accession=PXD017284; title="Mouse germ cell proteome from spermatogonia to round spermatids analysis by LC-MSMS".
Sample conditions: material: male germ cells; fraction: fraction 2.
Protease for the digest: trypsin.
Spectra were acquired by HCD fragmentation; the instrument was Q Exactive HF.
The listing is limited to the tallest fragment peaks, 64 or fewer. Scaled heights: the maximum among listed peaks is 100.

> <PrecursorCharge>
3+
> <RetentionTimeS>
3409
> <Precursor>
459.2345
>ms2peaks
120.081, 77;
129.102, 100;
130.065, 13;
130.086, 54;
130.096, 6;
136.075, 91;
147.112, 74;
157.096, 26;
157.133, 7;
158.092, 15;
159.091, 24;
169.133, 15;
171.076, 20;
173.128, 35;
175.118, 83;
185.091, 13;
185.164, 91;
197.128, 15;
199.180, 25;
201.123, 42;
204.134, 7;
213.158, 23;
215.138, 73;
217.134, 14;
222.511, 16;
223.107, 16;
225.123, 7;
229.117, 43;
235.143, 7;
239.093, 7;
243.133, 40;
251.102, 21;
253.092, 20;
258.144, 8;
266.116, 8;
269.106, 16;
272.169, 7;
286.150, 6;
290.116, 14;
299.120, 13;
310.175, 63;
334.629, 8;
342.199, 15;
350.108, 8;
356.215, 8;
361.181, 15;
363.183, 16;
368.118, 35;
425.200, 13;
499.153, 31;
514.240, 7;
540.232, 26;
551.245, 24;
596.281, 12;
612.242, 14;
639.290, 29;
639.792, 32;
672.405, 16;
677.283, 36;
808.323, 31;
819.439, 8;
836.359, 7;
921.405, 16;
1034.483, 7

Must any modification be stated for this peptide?
Yes, the peptide bears deamidation on N8.

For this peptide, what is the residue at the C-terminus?
K = lysine.

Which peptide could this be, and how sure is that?
- LVELLMHN[Deamidated]DYK 0.99

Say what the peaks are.
129.102 y1-H2O | 130.086 y1-NH3 | 136.075 imm(Y) | 147.112 y1 | 185.164 a2 | 213.158 b2 | 310.175 y2 | 342.199 b3 | 356.215 internal ELL | 368.118 internal HN[Deamidated]D | 425.200 y3 | 499.153 internal MHN[Deamidated]D | 540.232 y4 | 677.283 y5 | 808.323 y6 | 921.405 y7 | 1034.483 y8

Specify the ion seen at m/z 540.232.
m/z 540.232 corresponds to y4, i.e. the last 4 residues (NDYK), charge 1+.

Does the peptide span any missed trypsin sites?
No missed cleavages.